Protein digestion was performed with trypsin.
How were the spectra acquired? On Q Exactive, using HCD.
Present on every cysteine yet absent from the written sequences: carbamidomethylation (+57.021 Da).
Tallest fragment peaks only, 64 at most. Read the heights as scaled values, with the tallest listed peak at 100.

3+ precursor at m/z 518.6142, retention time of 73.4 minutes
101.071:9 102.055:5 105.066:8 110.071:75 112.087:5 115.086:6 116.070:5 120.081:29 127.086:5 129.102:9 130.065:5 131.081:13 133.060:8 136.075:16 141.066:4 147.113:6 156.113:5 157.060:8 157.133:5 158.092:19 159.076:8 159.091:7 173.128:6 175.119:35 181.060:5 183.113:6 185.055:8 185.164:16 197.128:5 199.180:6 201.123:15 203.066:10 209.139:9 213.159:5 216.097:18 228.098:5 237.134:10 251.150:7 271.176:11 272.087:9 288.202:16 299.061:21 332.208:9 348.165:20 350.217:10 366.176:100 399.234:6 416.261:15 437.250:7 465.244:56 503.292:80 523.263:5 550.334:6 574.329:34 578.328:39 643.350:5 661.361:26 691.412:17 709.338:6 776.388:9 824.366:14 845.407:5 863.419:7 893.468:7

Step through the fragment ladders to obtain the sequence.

Precursor at m/z 518.6142 and 3+, hence neutral mass 1552.821 Da.

For the y series, read from the C-terminus and start from water plus a proton (19.018):
y1 175.119: +156.101 = R
y2 288.202: +113.083 = L/I
y3 416.261: +128.059 = Q
y4 503.292: +87.031 = S
y5 574.329: +71.037 = A
y6 661.361: +87.032 = S
y7 776.388: +115.027 = D
y8 863.419: +87.031 = S
What remains between the final y ion and the whole peptide (MH+)? 690.41 = a gap of unknown composition

b ladder as read from the N-terminus, with a proton (1.007) as the base:
b(n) 366.176: +365.169 = a gap of unknown composition
b(n) 465.244: +99.068 = V
b(n) 578.328: +113.084 = L/I
b(n) 691.412: +113.084 = L/I
b(n) 893.468: +202.056 = a gap, perhaps D + S

Reading, N- to C-terminus: [365.169]VLLSDSASQLR (unresolved stretches are given as masses). I and L are not distinguished.

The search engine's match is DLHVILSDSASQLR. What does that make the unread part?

DLH accounts for the 365.169 gap (calc. 365.170).
The whole peptide comes to 1552.821 Da, against 1552.821 measured.

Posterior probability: 99%
Ion assignments: 101.07 is immonium Q, 110.07 is immonium H, 112.09 is immonium R-NH3, 131.08 is SA-CO internal, 141.07 is SA-H2O internal, 158.09 is y1-NH3, 159.08 is SA internal, 175.12 is y1, 185.06 is SD-H2O internal, 185.16 is VI-CO internal, 201.12 is a2, 203.07 is SD internal, 209.14 is HV-CO internal, 213.16 is VI internal, 216.10 is SQ internal, 237.13 is HV internal, 251.15 is LH internal, 271.18 is y2-NH3, 288.20 is y2, 348.17 is b3-H2O, 350.22 is LHV internal, 366.18 is b3, 399.23 is y3-NH3, 416.26 is y3, 437.25 is a4, 465.24 is b4, 503.29 is y4, 550.33 is a5, 574.33 is y5, 578.33 is b5, 643.35 is y6-H2O, 661.36 is y6, 691.41 is b6, 776.39 is y7, 845.41 is y8-H2O, 863.42 is y8, 893.47 is b8